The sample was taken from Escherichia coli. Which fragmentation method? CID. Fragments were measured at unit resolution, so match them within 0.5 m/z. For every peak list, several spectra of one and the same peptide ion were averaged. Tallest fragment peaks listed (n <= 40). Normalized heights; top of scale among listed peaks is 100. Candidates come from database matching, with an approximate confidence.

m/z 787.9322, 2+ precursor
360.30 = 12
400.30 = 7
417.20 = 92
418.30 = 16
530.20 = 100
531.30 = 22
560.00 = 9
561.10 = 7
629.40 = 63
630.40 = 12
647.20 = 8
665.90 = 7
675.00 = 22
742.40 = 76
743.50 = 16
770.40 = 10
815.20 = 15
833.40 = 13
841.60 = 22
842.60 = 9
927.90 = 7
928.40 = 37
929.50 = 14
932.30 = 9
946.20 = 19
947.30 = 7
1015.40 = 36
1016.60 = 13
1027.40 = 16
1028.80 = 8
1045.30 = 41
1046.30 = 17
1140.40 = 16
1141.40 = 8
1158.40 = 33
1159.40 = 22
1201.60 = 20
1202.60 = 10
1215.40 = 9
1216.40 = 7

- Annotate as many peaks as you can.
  {"360.30": "y3+", "400.30": "y4-NH3+", "417.20": "y4+", "418.30": "y4+ iso1", "530.20": "y5+", "531.30": "y5+ iso1", "560.00": "b5+", "629.40": "y6+", "630.40": "y6+ iso1", "647.20": "b6+", "665.90": "y13-H2O++", "675.00": "y13++", "742.40": "y7+", "743.50": "y7+ iso1", "815.20": "b8-H2O+", "833.40": "b8+", "841.60": "y8+", "842.60": "y8+ iso1", "928.40": "y9+", "929.50": "y9+ iso1", "946.20": "b9+", "947.30": "b9+ iso1", "1015.40": "y10+", "1016.60": "y10+ iso1", "1027.40": "b10-H2O+", "1045.30": "b10+", "1046.30": "b10+ iso1", "1158.40": "b11+", "1159.40": "b11+ iso1", "1201.60": "y12+", "1202.60": "y12+ iso1", "1215.40": "b12+", "1216.40": "b12+ iso1"}

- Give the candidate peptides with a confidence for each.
  LLM(+15.99)GESSVLVLGGQR [very high]

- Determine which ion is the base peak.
  The peak at m/z 530.20 is the ion y5+, which here means the last 5 residues (LGGQR), charge 1+.